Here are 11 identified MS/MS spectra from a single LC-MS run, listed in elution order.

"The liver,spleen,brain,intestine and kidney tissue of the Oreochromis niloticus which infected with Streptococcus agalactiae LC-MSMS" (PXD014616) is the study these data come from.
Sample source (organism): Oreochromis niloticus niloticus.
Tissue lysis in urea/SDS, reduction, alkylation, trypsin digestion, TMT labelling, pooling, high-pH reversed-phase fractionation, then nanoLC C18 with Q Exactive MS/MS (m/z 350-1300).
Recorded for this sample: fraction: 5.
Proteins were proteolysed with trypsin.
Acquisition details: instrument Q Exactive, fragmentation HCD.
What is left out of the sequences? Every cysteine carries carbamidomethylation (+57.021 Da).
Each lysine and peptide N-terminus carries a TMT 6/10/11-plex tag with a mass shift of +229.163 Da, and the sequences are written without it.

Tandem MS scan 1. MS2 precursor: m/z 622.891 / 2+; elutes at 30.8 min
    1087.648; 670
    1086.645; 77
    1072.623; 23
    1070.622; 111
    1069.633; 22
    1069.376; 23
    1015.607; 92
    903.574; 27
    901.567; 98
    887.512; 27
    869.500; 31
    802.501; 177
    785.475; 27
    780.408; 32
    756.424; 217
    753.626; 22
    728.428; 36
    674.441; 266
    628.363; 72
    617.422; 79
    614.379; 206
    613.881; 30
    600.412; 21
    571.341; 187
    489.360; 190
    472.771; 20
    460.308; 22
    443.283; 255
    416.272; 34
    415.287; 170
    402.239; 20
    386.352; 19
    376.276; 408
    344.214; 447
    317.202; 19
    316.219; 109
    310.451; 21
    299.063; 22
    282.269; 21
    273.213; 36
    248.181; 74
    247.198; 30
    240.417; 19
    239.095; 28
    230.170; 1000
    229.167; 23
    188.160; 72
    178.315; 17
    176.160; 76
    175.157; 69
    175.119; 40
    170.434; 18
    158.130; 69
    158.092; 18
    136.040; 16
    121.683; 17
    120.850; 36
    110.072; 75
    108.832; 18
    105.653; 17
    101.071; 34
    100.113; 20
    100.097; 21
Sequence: NVQGQLK, confident
Measured neutral mass: 1243.767 Da
Identified fragments:
101.07 → immonium Q
230.17 → cleaved tag
316.22 → a1
344.21 → b1
376.28 → y1
415.29 → a2
443.28 → b2
489.36 → y2
571.34 → b3
613.88 → prec-18^2+
614.38 → prec-17^2+
617.42 → y3
628.36 → b4
674.44 → y4
728.43 → a5
756.42 → b5
785.48 → y5-17
802.50 → y5
869.50 → b6
901.57 → y6

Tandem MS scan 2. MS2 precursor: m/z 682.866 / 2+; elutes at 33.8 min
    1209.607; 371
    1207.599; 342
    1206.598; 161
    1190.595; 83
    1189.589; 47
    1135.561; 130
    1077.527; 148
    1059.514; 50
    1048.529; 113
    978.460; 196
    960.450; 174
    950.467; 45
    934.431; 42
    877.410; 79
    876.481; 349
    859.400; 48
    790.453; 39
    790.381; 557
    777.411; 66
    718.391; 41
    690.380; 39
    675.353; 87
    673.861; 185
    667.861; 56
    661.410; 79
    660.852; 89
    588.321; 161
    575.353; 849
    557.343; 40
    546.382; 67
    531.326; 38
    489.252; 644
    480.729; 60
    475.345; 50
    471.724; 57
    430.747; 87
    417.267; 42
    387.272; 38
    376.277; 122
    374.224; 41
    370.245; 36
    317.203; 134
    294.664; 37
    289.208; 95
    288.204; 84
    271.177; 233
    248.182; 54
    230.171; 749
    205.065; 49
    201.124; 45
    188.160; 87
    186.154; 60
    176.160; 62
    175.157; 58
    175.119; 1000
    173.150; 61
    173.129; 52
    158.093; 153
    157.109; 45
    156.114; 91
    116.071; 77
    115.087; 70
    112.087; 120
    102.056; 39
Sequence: SGDVSDSTVLR, confident
Protein: Fas (TNFRSF6) associated factor 1 (FAF1, A0A669C002)
Position in protein: 172-182
Measured neutral mass: 1363.717 Da
Identified fragments:
112.09 → immonium R-17
157.11 → y1-18
158.09 → y1-17
173.13 → internal TV-28
175.12 → y1
201.12 → internal TV
230.17 → cleaved tag
271.18 → y2-17
288.20 → y2
289.21 → a1
317.20 → b1
370.25 → y3-17
374.22 → b2
387.27 → y3
489.25 → b3
557.34 → y5-18
575.35 → y5
588.32 → b4
673.86 → prec-18^2+
675.35 → b5
690.38 → y6
777.41 → y7
790.38 → b6
859.40 → b7-18
876.48 → y8
877.41 → b7
950.47 → a8
960.45 → b8-18
978.46 → b8
1048.53 → y10
1059.51 → b9-18
1077.53 → b9

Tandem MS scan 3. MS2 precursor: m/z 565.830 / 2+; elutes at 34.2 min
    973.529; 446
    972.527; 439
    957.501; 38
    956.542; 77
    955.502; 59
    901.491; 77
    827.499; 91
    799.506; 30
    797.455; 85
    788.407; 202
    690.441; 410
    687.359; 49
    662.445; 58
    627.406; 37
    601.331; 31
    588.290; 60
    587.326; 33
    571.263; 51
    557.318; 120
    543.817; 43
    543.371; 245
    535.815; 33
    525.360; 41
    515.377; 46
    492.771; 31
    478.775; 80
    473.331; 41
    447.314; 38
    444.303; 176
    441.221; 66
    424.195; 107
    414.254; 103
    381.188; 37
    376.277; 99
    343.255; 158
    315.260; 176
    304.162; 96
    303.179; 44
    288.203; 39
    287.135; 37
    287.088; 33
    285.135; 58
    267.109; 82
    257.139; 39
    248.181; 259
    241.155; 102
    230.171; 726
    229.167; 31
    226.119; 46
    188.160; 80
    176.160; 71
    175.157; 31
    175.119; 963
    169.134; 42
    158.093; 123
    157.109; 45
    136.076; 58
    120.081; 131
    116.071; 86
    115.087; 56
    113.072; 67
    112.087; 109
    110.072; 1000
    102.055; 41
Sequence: ITVFHER, confident
Protein: Glyceraldehyde-3-phosphate dehydrogenase (GAPDH, A0A669BCB7)
Position in protein: 72-78
Measured neutral mass: 1129.645 Da
Identified fragments:
102.06 → immonium E
110.07 → immonium H
112.09 → immonium R-17
120.08 → immonium F
157.11 → y1-18
158.09 → y1-17
175.12 → y1
230.17 → cleaved tag
257.14 → internal FH-28
267.11 → internal HE
285.14 → internal FH
287.14 → y2-17
304.16 → y2
315.26 → a1
343.26 → b1
414.25 → b5^2+
424.20 → y3-17
441.22 → y3
444.30 → b2
478.78 → b6^2+
515.38 → a3
525.36 → b3-18
543.37 → b3
557.32 → prec-17^2+
571.26 → y4-17
588.29 → y4
662.45 → a4
687.36 → y5
690.44 → b4
788.41 → y6
799.51 → a5
827.50 → b5
956.54 → b6

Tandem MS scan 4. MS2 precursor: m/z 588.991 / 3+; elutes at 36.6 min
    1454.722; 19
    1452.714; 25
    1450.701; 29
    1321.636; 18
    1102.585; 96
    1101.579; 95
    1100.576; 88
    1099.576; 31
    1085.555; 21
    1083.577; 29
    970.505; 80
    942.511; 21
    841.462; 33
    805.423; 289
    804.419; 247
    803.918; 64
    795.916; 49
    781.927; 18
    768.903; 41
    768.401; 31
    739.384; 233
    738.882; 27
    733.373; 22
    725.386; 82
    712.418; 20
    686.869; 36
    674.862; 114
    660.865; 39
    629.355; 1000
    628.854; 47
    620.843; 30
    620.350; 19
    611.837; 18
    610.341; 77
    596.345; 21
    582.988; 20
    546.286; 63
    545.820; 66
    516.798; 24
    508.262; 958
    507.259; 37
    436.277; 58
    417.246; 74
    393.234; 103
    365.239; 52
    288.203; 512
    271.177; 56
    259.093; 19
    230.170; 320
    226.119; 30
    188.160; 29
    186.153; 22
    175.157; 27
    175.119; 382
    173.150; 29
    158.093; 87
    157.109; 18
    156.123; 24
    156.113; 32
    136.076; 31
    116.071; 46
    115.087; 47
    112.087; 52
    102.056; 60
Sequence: YDPQKEEELR, confident
Measured neutral mass: 1763.951 Da
Identified fragments:
102.06 → immonium E
112.09 → immonium R-17
136.08 → immonium Y
157.11 → y1-18
158.09 → y1-17
175.12 → y1
226.12 → internal PQ
230.17 → cleaved tag
259.09 → internal EE
271.18 → y2-17
288.20 → y2
365.24 → a1
393.23 → b1
417.25 → y3
508.26 → b2
516.80 → y6^2+
545.82 → b5^2+
546.29 → y4
582.99 → prec-18^3+
610.34 → b6^2+
620.35 → y8-18^2+
620.84 → y8-17^2+
629.36 → y8^2+
674.86 → b7^2+
686.87 → y9^2+
712.42 → internal PQKE
733.37 → b4
739.38 → b8^2+
841.46 → internal PQKEE
970.51 → internal PQKEEE

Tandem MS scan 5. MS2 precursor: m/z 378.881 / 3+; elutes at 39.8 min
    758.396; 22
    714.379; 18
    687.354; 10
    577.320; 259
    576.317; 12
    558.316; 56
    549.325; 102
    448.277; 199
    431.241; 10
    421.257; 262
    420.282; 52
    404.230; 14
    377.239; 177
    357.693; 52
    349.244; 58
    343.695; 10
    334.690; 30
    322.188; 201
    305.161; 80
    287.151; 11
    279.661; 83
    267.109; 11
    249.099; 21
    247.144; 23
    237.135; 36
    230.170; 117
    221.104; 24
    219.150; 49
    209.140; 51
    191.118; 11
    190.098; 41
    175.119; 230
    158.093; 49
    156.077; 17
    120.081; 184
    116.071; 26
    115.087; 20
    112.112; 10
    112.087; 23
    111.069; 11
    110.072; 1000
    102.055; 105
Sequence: FAEHVFR, confident
Measured neutral mass: 1133.621 Da
Identified fragments:
102.06 → immonium E
110.07 → immonium H
112.09 → immonium R-17
120.08 → immonium F
158.09 → y1-17
175.12 → y1
209.14 → internal HV-28
219.15 → internal VF-28
230.17 → cleaved tag
237.14 → internal HV
247.14 → internal VF
249.10 → internal EH-18
267.11 → internal EH
279.66 → y4^2+
305.16 → y2-17
322.19 → y2
349.24 → a1
357.69 → b4^2+
377.24 → b1
404.23 → y3-17
420.28 → a2
421.26 → y3
448.28 → b2
549.33 → a3
558.32 → y4
577.32 → b3
687.35 → y5
714.38 → b4
758.40 → y6

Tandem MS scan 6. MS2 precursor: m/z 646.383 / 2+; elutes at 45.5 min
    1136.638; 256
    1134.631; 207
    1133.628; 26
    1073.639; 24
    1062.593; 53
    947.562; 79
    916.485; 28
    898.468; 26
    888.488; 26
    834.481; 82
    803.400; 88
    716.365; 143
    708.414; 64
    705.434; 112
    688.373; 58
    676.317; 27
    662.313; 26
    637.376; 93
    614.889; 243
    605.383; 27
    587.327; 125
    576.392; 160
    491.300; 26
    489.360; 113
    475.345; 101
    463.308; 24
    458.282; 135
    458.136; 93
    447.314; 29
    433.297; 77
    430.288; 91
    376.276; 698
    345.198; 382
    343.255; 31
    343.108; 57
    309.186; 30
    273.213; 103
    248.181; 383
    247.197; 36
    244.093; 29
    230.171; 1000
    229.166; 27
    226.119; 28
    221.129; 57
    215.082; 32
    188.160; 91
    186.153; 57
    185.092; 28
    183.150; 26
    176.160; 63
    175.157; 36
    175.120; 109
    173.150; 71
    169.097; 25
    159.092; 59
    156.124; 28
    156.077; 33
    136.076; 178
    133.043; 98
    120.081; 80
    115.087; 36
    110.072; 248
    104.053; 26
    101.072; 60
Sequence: DIEESIK, fairly confident
Measured neutral mass: 1290.751 Da
Identified fragments:
230.17 → cleaved tag
345.20 → b1
376.28 → y1
430.29 → a2
458.28 → b2
489.36 → y2
576.39 → y3
587.33 → b3
637.38 → prec-18^2+
688.37 → a4
705.43 → y4
716.37 → b4
803.40 → b5
834.48 → y5
888.49 → a6
898.47 → b6-18
916.49 → b6
947.56 → y6

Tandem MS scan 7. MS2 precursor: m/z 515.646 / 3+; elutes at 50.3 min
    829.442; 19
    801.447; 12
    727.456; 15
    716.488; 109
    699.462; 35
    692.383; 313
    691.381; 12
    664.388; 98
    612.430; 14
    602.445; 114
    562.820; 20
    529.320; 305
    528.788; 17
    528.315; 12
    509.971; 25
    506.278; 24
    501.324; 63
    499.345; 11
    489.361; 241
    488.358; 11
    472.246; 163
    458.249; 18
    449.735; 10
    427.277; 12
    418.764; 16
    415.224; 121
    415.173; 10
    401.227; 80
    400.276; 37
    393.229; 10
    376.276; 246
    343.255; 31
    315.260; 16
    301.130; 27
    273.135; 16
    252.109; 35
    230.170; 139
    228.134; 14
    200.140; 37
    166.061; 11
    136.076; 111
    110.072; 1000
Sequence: LGEYHNLLK, confident
Measured neutral mass: 1543.916 Da
Identified fragments:
110.07 → immonium H
136.08 → immonium Y
200.14 → internal NL-28
228.13 → internal NL
230.17 → cleaved tag
252.11 → internal HN
273.14 → internal YH-28
301.13 → internal YH
315.26 → a1
343.26 → b1
376.28 → y1
400.28 → b2
415.17 → internal YHN
415.22 → b5^2+
418.76 → y5-17^2+
427.28 → y5^2+
472.25 → b6^2+
489.36 → y2
501.32 → a3
509.97 → prec-17^3+
528.79 → b7^2+
529.32 → b3
602.45 → y3
664.39 → a4
692.38 → b4
699.46 → y4-17
716.49 → y4
801.45 → a5
829.44 → b5

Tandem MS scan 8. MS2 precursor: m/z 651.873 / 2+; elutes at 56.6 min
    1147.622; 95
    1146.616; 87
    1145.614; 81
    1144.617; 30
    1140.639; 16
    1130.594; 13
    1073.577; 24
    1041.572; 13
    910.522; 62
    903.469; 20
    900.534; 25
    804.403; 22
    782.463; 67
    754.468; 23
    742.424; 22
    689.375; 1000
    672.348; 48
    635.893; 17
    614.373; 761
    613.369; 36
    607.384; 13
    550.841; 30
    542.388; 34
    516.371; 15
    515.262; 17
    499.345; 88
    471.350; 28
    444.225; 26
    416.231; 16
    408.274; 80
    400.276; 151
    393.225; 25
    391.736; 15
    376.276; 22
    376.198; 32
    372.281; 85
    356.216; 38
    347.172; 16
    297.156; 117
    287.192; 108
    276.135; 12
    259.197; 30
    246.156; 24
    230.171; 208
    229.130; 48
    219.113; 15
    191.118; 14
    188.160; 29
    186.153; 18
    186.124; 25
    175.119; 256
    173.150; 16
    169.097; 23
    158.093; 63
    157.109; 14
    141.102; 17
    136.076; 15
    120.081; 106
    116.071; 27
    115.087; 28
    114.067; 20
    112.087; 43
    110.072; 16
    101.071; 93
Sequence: GLVDPAQFAR, confident
Protein: Talin 1 (TLN1, I3K0F0)
Position in protein: 1468-1477
Measured neutral mass: 1301.731 Da
Identified fragments:
101.07 → immonium Q
112.09 → immonium R-17
120.08 → immonium F
141.10 → internal PA-28
157.11 → y1-18
158.09 → y1-17
169.10 → internal PA
175.12 → y1
191.12 → internal FA-28
219.11 → internal FA
229.13 → y2-17
230.17 → cleaved tag
246.16 → y2
259.20 → a1
276.14 → internal QF
287.19 → b1
297.16 → internal PAQ
347.17 → internal AQF
372.28 → a2
376.20 → y3-17
393.23 → y3
400.28 → b2
444.23 → internal PAQF
471.35 → a3
499.35 → b3
515.26 → internal PAQFA
614.37 → b4
672.35 → y6-17
689.38 → y6
754.47 → a6
782.46 → b6
804.40 → y7
903.47 → y8
910.52 → b7

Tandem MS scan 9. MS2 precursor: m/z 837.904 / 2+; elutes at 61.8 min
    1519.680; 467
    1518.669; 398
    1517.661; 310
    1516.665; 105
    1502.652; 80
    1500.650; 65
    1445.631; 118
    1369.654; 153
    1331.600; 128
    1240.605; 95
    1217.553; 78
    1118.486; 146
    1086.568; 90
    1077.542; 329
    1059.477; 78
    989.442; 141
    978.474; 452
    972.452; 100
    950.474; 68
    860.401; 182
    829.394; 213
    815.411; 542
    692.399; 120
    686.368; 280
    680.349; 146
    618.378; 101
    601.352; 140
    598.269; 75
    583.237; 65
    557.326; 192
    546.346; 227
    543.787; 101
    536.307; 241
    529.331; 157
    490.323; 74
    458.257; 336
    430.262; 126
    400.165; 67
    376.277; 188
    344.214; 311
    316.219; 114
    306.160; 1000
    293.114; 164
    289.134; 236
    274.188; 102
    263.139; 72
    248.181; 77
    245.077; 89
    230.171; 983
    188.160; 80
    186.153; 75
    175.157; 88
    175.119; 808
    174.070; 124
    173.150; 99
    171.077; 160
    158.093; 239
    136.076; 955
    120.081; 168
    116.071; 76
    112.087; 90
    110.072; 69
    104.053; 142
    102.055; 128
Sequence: NNVEEYVYEMR, confident
Protein: Heat shock protein 4b (HSPA4, A0A669EYP9)
Position in protein: 656-666
Measured neutral mass: 1673.793 Da
Identified fragments:
102.06 → immonium E
104.05 → immonium M
112.09 → immonium R-17
136.08 → immonium Y
158.09 → y1-17
175.12 → y1
230.17 → cleaved tag
263.14 → internal YV
289.13 → y2-17
293.11 → internal EY
306.16 → y2
316.22 → a1
344.21 → b1
430.26 → a2
458.26 → b2
529.33 → a3
557.33 → b3
598.27 → y4
686.37 → b4
815.41 → b5
829.39 → prec-17^2+
860.40 → y6
950.47 → a6
978.47 → b6
989.44 → y7
1077.54 → b7
1118.49 → y8
1217.55 → y9
1240.61 → b8
1331.60 → y10
1369.65 → b9

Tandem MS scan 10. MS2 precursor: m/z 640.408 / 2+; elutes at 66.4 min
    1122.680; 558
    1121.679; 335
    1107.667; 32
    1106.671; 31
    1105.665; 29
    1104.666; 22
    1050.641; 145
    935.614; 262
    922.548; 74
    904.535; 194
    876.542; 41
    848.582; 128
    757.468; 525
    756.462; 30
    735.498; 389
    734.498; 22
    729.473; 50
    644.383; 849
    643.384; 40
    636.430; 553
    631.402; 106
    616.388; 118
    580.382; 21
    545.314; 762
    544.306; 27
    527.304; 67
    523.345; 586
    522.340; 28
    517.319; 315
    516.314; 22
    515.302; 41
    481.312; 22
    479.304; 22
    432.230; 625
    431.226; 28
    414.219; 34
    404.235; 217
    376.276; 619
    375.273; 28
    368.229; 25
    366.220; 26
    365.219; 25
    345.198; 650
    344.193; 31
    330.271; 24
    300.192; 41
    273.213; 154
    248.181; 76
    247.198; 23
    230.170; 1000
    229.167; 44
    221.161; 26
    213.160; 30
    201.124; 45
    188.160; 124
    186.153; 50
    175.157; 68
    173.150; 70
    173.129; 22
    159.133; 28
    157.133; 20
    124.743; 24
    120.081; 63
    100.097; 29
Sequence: DSIVLFK, confident
Protein: Protein disulfide-isomerase (P4HB, I3J5M6)
Position in protein: 199-205
Measured neutral mass: 1278.801 Da
Identified fragments:
120.08 → immonium F
173.13 → internal SI-28
201.12 → internal SI
213.16 → internal IV
230.17 → cleaved tag
300.19 → internal SIV
345.20 → b1
376.28 → y1
404.24 → a2
414.22 → b2-18
432.23 → b2
517.32 → a3
523.35 → y2
527.30 → b3-18
545.31 → b3
616.39 → a4
631.40 → prec-18^2+
636.43 → y3
644.38 → b4
729.47 → a5
735.50 → y4
757.47 → b5
848.58 → y5
876.54 → a6
904.54 → b6
935.61 → y6

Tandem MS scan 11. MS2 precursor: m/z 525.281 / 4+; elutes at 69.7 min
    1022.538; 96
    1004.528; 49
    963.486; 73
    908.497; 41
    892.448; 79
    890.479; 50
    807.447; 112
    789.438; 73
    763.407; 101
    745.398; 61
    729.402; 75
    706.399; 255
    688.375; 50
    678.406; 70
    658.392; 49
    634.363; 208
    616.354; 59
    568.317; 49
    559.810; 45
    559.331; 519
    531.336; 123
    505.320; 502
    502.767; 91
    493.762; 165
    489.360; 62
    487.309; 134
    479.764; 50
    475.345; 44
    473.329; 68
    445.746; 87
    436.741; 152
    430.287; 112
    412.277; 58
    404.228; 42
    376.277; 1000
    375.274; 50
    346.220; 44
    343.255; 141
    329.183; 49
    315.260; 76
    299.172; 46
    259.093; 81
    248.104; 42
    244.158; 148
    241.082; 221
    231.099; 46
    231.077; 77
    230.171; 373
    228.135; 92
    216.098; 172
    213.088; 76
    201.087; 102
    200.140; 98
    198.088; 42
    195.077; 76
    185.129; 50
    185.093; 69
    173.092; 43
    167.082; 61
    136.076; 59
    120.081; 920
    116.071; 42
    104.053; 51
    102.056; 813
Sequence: ISEFTTNLAEEEEK, confident
Protein: Myosin-9 (MYH9, A0A669EBV6)
Position in protein: 1023-1036
Measured neutral mass: 2097.095 Da
Identified fragments:
102.06 → immonium E
120.08 → immonium F
173.09 → internal AE-28
185.13 → internal LA
198.09 → internal TN-18
200.14 → internal NL-28
201.09 → internal AE
216.10 → internal TN
228.14 → internal NL
230.17 → cleaved tag
231.10 → internal EE-28
241.08 → internal EE-18
244.16 → y2-18^2+
259.09 → internal EE
299.17 → internal NLA
315.26 → a1
329.18 → internal TNL
343.26 → b1
376.28 → y1
412.28 → b2-18
430.29 → b2
487.31 → y2-18
505.32 → y2
531.34 → a3
559.33 → b3
616.35 → y3-18
634.36 → y3
678.41 → a4
706.40 → b4
745.40 → y4-18
763.41 → y4
789.44 → b5-18
807.45 → b5
890.48 → b6-18
892.45 → y5
908.50 → b6
963.49 → y6
1004.53 → b7-18
1022.54 → b7